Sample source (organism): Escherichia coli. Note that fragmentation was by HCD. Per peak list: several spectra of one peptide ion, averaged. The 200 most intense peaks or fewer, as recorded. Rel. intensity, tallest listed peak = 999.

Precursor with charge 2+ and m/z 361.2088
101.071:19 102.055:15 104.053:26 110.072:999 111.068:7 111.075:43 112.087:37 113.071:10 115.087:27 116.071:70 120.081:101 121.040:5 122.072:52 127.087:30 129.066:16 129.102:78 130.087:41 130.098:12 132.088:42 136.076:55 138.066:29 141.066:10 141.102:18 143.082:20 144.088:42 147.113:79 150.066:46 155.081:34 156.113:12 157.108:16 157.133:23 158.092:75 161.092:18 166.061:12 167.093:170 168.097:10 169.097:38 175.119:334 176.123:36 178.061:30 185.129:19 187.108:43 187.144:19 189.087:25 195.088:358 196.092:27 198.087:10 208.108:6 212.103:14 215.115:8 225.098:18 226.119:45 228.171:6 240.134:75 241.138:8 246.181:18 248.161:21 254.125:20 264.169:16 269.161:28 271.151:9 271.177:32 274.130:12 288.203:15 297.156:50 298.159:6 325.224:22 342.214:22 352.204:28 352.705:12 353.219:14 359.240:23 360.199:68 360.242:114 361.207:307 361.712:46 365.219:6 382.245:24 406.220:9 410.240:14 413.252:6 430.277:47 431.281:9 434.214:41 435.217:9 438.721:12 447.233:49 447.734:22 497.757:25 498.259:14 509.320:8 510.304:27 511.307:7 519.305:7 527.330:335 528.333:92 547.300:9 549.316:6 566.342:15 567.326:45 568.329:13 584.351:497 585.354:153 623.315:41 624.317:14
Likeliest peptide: HGPAAIR (almost certain, 99%)
Modified residues: none
Elemental formula: C31H52N12O8
Explained intensity: 74%
Backbone bonds with an ion: 6 of 6
Source protein: Agmatinase (speB, P60651)
Location: 54-60
Taxon: Escherichia coli
Order taken from the database: none
Peak annotations: 110.072: H immonium; 584.351: y(6); 195.088: b(2); 527.330: y(5); 175.119: y(1); 361.207: parent^2; 167.093: a(2); 585.354: y(6) iso1; 528.333: y(5) iso1; 158.092: y(1)-NH3; 240.134: internal-PAA; 297.156: internal-GPAA; 430.277: y(4); 361.712: parent^2 iso1; 226.119: internal-GPA; 567.326: y(6)-NH3; 111.075: H immonium iso1; 434.214: b(5); 169.097: internal-PA; 112.087: R-NH3 immonium; 176.123: y(1) iso1; 155.081: internal-GP; 271.177: y(2)-NH3; 127.087: internal-GP-CO; 352.204: parent-H2O^2; 115.087: internal-AA-CO; 196.092: b(2) iso1; 510.304: y(5)-NH3; 359.240: y(3); 157.133: internal-AI-CO; 342.214: y(3)-NH3; 143.082: internal-AA; 185.129: internal-AI; 141.102: internal-PA-CO; 264.169: y(5)^2; 157.108: y(1)-H2O; 288.203: y(2); 353.219: internal-PAAI; 568.329: y(6)-NH3 iso1; 274.130: b(3)-H2O; 352.705: parent-H2O^2 iso1; 168.097: a(2) iso1; 435.217: b(5) iso1; 406.220: a(5); 431.281: y(4) iso1; 547.300: b(6); 241.138: internal-PAA iso1; 519.305: a(6); 511.307: y(5)-NH3 iso1; 298.159: internal-GPAA iso1; 413.252: y(4)-NH3